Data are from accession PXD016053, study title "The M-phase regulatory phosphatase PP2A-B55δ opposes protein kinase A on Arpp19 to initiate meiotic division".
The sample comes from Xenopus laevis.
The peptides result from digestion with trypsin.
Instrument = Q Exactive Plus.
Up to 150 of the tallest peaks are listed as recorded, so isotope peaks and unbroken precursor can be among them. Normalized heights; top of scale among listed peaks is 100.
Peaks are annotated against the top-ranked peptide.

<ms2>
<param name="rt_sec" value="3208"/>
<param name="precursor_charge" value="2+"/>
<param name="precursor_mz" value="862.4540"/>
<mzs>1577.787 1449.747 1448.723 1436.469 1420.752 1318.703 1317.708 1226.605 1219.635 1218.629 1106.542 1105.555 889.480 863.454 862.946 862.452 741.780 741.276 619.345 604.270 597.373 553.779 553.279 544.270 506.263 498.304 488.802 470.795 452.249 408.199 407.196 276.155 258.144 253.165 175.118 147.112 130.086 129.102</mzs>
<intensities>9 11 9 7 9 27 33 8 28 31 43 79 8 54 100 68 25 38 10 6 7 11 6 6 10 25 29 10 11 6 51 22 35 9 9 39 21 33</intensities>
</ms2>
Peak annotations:
| m/z | ion |
|---|---|
| 129.102 | y(1)-H2O |
| 130.086 | y(1)-NH3 |
| 147.112 | y(1) |
| 253.165 | b(2)-NH3 |
| 258.144 | y(2)-H2O |
| 276.155 | y(2) |
| 407.196 | y(3) |
| 408.199 | y(3) iso1 |
| 498.304 | b(4) |
| 506.263 | y(4) |
| 544.270 | b(9)-H2O++ |
| 553.279 | b(9)++ |
| 597.373 | b(5) |
| 619.345 | y(5) |
| 862.452 | prec++ |
| 862.946 | prec++ iso1 |
| 863.454 | prec++ iso2 |
| 889.480 | b(7) |
| 1105.555 | b(9) |
| 1218.629 | b(10) |
| 1219.635 | b(10) iso1 |
| 1226.605 | y(10) |
| 1317.708 | b(11) |
| 1318.703 | b(11) iso1 |
| 1420.752 | a(12) |
| 1448.723 | b(12) |
| 1577.787 | b(13) |
Peptide candidates:
#1 LRIDVYETDIVMEK, 99%
Matched intensity: 79%; Bond coverage: 8 of 13; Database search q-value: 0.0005